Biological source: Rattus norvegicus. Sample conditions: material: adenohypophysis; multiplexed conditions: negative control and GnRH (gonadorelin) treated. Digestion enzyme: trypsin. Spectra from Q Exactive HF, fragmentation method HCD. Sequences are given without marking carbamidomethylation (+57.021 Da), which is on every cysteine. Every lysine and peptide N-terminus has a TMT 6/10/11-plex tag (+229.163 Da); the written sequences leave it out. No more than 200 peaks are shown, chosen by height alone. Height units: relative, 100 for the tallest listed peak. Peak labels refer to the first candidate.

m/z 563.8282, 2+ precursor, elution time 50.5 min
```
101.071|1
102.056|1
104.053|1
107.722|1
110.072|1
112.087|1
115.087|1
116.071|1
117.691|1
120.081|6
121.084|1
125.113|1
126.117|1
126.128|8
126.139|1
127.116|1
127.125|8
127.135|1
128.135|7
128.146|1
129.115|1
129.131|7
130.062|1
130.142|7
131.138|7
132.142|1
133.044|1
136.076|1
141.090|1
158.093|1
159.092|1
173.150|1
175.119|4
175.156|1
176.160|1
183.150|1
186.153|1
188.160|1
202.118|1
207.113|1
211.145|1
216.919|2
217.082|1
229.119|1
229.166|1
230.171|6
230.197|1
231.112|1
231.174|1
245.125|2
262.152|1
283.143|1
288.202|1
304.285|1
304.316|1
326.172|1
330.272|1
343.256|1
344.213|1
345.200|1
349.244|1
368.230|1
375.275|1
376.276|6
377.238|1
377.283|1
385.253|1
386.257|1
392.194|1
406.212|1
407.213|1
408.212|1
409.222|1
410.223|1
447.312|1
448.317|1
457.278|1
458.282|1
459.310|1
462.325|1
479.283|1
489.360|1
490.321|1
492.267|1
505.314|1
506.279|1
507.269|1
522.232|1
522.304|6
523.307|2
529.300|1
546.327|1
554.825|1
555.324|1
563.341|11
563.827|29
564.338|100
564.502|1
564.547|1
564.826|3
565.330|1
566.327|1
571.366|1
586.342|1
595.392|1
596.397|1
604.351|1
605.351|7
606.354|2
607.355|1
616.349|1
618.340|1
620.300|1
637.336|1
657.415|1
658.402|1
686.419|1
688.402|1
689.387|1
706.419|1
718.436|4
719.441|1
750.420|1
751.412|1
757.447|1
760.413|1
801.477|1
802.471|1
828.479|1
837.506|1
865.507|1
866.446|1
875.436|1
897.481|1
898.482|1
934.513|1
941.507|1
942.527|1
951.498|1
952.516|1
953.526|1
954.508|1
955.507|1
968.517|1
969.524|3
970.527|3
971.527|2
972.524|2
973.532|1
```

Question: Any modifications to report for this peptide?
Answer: No.

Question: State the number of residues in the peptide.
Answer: It contains 7 residues.

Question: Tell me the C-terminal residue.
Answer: Arginine, i.e. R.

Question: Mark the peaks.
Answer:
* 175.119 = y1 +R
* 262.152 = y2 +S
* 409.222 = y3 +F
* 522.304 = y4 +L
* 637.336 = y5 +D
* 750.420 = y6 +L
* 377.238 = b1 +F
* 490.321 = b2 +L
* 605.351 = b3 +D
* 718.436 = b4 +L
* 865.507 = b5 +F
* 158.093 = y1-NH3
* 245.125 = y2-NH3
* 392.194 = y3-NH3
* 620.300 = y5-NH3
* 934.513 = b6-H2O
* 349.244 = a1
* 462.325 = a2
* 837.506 = a5
* 554.825 = parent-H2O^2
* 563.827 = parent^2
* 229.119 = int. LD
* 112.087 = imm(R-NH3)
* 120.081 = imm(F)
* 129.115 = imm(R)
* 230.171 = intact tag
* 126.117 = tag reporter
* 126.128 = tag reporter
* 127.125 = tag reporter
* 127.135 = tag reporter
* 128.135 = tag reporter
* 129.131 = tag reporter
* 130.142 = tag reporter
* 131.138 = tag reporter
* 121.084 = imm(F) isotope
* 132.142 = tag reporter isotope
* 231.174 = intact tag isotope
* 410.223 = y3 isotope
* 523.307 = y4 isotope
* 555.324 = parent-H2O^2 isotope
* 606.354 = b3 isotope
* 607.355 = b3 2nd isotope
* 719.441 = b4 isotope

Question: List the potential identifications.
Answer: FLDLFSR
Confidence in the match: 0.99
Lower-ranked matches: nothing close